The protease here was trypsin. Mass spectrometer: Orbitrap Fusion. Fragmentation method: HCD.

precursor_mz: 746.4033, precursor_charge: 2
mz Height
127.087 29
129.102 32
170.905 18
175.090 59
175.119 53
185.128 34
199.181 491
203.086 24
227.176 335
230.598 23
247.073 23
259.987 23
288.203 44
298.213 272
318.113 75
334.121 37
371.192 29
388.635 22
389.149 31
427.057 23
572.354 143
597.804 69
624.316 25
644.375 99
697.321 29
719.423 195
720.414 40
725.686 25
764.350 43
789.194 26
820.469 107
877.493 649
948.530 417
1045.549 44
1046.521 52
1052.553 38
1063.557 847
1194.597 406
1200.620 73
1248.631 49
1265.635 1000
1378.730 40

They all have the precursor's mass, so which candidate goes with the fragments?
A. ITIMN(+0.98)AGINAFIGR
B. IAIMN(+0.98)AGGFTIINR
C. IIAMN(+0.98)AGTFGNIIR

IIAMN(+0.98)AGTFGNIIR, choice C.

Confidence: high
What each peak is: y1+ at 175.12, y2+ at 288.20, y5+ at 572.35, y6+ at 719.42, y7+ at 820.47, y8+ at 877.49, y9+ at 948.53, y10+ at 1063.56, y11+ at 1194.60, y11++ at 597.80, y12+ at 1265.64, y13+ at 1378.73, b2+ at 227.18, b3+ at 298.21, y10-H2O+ at 1045.55, y10-NH3+ at 1046.52, y12-H2O++ at 624.32, a2+ at 199.18, int. AM-CO at 175.09, int. IA at 185.13, int. AM at 203.09, int. AMN(+0.98) at 318.11, int. AMN(+0.98)A at 389.15